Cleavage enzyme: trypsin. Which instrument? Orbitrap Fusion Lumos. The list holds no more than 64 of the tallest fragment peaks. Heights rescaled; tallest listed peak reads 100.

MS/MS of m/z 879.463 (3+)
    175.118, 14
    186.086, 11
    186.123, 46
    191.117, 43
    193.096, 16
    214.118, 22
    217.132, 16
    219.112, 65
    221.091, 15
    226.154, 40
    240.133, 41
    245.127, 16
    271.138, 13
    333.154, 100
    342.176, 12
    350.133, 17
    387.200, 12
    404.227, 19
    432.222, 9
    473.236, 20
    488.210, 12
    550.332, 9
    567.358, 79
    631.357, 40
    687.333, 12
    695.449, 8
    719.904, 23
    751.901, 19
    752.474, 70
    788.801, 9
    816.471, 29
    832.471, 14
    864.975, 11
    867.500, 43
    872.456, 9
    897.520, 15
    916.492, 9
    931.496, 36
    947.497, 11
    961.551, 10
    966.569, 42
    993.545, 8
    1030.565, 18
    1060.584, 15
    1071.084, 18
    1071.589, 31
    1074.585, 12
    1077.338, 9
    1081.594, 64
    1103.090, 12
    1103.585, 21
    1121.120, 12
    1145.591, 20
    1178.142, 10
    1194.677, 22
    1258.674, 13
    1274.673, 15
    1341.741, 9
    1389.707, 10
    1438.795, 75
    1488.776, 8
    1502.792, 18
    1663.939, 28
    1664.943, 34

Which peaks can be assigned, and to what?
175.118 [y1]; 191.117 [a2]; 219.112 [b2]; 271.138 [NVG internal]; 333.154 [b3]; 342.176 [ANVG internal]; 350.133 [GYE internal]; 404.227 [a4]; 432.222 [b4]; 473.236 [PFID internal]; 567.358 [y5-CH4SO]; 631.357 [y5]; 687.333 [PFIDVD internal]; 695.449 [y6-CH4SO]; 719.904 [y13-CH4SO 2+]; 751.901 [y13 2+]; 752.474 [y7-CH4SO]; 816.471 [y7]; 867.500 [y8-CH4SO]; 931.496 [y8]; 966.569 [y9-CH4SO]; 1030.565 [y9]; 1071.084 [y19-CH4SO 2+]; 1071.589 [y19-CH4SO 2+ isotope]; 1081.594 [y10-CH4SO]; 1103.090 [y19 2+]; 1103.585 [y19 2+ isotope]; 1145.591 [y10]; 1194.677 [y11-CH4SO]; 1258.674 [y11]; 1341.741 [y12-CH4SO]; 1438.795 [y13-CH4SO]; 1502.792 [y13]; 1663.939 [y15-CH4SO]; 1664.943 [y15-CH4SO isotope]

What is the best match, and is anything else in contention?
  FANVGYEKPKPFIDVDGKPM[Oxidation]IVR	almost certain

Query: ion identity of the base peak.
The m/z 333.154 peak is b3, meaning the first 3 residues (FAN), charge 1+.

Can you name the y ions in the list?
y1, y5, y7, y8, y9, y10, y11, y13 and y19.

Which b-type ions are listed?
b2, b3 and b4.

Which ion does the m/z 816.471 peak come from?
m/z 816.471 is identified as y7, representing the last 7 residues (GKPMIVR), charge 1+.